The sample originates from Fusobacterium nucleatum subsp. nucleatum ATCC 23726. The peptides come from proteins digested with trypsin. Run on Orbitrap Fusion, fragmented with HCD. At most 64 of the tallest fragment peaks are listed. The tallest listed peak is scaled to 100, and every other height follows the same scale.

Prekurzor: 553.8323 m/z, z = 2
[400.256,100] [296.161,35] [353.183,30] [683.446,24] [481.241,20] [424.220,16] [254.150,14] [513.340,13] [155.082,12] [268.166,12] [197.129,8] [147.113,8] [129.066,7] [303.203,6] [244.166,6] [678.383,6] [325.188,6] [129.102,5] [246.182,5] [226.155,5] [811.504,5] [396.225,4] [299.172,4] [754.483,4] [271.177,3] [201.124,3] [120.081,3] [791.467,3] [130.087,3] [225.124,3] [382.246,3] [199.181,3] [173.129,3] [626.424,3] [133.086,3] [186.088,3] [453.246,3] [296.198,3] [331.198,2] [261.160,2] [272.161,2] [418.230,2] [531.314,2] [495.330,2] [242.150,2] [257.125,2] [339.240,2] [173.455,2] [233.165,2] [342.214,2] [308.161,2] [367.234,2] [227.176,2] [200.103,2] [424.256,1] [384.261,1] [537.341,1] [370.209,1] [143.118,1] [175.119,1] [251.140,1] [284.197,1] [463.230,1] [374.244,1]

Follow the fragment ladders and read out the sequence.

The precursor, m/z 553.8323 with charge state 2+, has neutral mass 1105.650 Da.

For the y series, read from the C-terminus and start from water plus a proton (19.018):
y1 147.113: +128.095 = K
y2 246.182: +99.069 = V
y3 303.203: +57.021 = G
y4 400.256: +97.053 = P
y5 513.340: +113.084 = L/I
y6 626.424: +113.084 = L/I
y7 683.446: +57.022 = G
y8 754.483: +71.037 = A
y9 811.504: +57.021 = G
Beyond the last y ion, up to the whole peptide (MH+): 295.15 = a gap that this step does not resolve

In the b series, reading runs from the N-terminus and begins at a proton (1.007):
b? 225.124: +224.117 = a gap that this step does not resolve
b? 296.161: +71.037 = A
b? 353.183: +57.022 = G
b? 424.220: +71.037 = A
b? 481.241: +57.021 = G

These singly charged ions give only part of the sequence: (224.117 Da)AGAGLLPGVK. Read L as L or I.

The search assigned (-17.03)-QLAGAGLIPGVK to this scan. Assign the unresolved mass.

(-17.03)-QL accounts for the 224.117 gap (calc. 224.116).
Total: 1105.650 Da calculated, 1105.650 Da from the precursor.

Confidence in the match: 0.99
Matched peaks: y4 = 400.256 | b3 = 296.161 | b4 = 353.183 | y7 = 683.446 | b6 = 481.241 | b5 = 424.220 | internal PGV = 254.150 | y5 = 513.340 | internal PG = 155.082 | a3 = 268.166 | a2 = 197.129 | y1 = 147.113 | internal AG = 129.066 | y3 = 303.203 | a4 = 325.188 | y1-18 = 129.102 | y2 = 246.182 | y9 = 811.504 | a5 = 396.225 | internal GAGL = 299.172 | y8 = 754.483 | y1-17 = 130.087 | b2 = 225.124 | y4-18 = 382.246 | internal LI-28 = 199.181 | y6 = 626.424 | internal GAG = 186.088 | a6 = 453.246 | internal LAG = 242.150 | internal AGAG = 257.125 | internal IPGV = 367.234 | internal LI = 227.176 | internal AGA = 200.103 | internal GLI = 284.197 | b6-18 = 463.230